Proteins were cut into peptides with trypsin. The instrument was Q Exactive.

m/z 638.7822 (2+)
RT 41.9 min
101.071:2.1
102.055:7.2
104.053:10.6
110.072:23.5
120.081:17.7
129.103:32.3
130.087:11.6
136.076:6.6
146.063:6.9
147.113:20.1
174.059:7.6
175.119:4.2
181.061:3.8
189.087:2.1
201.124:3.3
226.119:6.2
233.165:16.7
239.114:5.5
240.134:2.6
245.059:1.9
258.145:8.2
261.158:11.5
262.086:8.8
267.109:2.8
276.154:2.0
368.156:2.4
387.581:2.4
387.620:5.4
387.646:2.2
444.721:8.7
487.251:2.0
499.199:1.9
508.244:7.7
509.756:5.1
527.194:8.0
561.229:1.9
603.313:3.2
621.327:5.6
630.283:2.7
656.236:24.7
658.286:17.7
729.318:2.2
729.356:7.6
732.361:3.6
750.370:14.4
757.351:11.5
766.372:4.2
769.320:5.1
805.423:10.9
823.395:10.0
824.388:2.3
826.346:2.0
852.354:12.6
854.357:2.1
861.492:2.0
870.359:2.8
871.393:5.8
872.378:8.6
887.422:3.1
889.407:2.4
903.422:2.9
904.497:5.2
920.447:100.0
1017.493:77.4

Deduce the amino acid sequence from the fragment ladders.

The neutral mass calculated from the precursor m/z 638.7822 and charge 2+ is 1275.550 Da.

The y ladder begins at 19.018 (water plus a proton) and is read from the C-terminus:
y1 147.113: +128.095 = K
y2 276.154: +129.041 = E
y4 508.244: +232.090 = a gap that could be M + T
y5 621.327: +113.083 = L/I
y6 750.370: +129.043 = E
y7 887.422: +137.052 = H
MH+ - last y ion: 389.14 = an unread stretch

b-ion series, N-terminus onward, starting at 1.007 (a proton):
b1 174.059: +173.052 = M with the terminal +42.01
b ion 527.194: +353.135 = an unread stretch
b ion 656.236: +129.042 = E
b ion 769.320: +113.084 = L/I
b ion 870.359: +101.039 = T
Last b ion to MH+ minus water: 388.19 = an unread stretch

The complement of y 887.422 lies 216.08 from b 174.059: a gap that could be D + T, or E + S
The complement of y 276.154 lies 131.05 from b 870.359: M

Sequence with mass gaps: [+42.0106]-M<216.08>HELTMEK. Read L as L or I.

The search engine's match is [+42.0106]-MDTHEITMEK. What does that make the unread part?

Gap 216.08 -> DT (216.075)
Whole peptide: calculated 1275.548 Da, measured 1275.550.

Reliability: 99%
Fragment ions:
  147.113 y1
  276.154 y2
  508.244 y4
  621.327 y5
  750.370 y6
  887.422 y7
  174.059 b1
  527.194 b4
  656.236 b5
  769.320 b6
  870.359 b7
  129.103 y1-H2O
  130.087 y1-NH3
  258.145 y2-H2O
  603.313 y5-H2O
  732.361 y6-H2O
  852.354 b7-H2O
  146.063 a1
  499.199 a4
  368.156 THE internal
  102.055 immonium E
  104.053 immonium M
  110.072 immonium H